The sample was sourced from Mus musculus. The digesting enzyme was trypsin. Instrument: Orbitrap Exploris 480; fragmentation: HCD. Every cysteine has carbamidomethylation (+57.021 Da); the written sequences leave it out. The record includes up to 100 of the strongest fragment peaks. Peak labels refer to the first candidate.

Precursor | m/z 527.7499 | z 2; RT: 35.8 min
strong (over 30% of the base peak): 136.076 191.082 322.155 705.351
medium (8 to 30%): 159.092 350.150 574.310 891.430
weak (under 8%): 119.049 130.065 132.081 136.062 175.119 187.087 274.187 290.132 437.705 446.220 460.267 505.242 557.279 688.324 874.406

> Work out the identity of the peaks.
  136.076 Y immonium
  159.092 W immonium
  175.119 y1
  274.187 y2
  322.155 a2
  350.150 b2
  437.705 y6-NH3^2
  446.220 y6^2
  460.267 y3
  557.279 y4-NH3
  574.310 y4
  688.324 y5-NH3
  705.351 y5
  874.406 y6-NH3
  891.430 y6

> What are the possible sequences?
YWMNWVR
Conf.: very strong, 99%

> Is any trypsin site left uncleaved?
No site was missed.

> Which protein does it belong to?
Ig heavy chain V-III region A4 (P01796), residues 32 to 38 (shared; other genes: 14).

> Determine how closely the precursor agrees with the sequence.
Error in ppm: -0.2 (calculated m/z 527.7500).